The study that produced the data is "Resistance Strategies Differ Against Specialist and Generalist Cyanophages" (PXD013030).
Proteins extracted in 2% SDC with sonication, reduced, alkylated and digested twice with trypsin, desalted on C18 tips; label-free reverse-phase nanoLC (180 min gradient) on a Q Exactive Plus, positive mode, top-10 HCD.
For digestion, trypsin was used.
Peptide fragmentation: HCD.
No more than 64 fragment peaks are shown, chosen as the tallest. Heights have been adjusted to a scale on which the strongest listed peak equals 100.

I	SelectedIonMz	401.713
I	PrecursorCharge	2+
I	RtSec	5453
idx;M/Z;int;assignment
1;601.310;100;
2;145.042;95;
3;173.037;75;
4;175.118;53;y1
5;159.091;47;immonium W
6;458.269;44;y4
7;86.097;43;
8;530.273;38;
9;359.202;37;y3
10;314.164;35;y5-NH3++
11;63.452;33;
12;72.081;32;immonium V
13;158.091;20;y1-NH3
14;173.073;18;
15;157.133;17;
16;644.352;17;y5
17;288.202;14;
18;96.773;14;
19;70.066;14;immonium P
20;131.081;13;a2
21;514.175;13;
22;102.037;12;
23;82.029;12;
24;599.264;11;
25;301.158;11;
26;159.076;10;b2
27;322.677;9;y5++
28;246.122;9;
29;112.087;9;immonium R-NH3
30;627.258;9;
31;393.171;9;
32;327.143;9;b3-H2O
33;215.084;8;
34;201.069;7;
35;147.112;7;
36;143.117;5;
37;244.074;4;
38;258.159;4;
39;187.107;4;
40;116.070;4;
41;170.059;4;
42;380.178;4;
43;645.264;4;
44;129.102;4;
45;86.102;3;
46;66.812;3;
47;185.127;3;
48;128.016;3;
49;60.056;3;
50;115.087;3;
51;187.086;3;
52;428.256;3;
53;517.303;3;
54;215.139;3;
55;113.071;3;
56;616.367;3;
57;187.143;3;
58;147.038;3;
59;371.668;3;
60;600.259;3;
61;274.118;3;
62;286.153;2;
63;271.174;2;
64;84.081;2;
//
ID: ASWVSPR
P(correct): 85%
Lower-ranked matches: -
Modifications: none | Molecular formula: C36H55N11O10 | Intensity explained: 35% | Cleavages seen: 4 of 6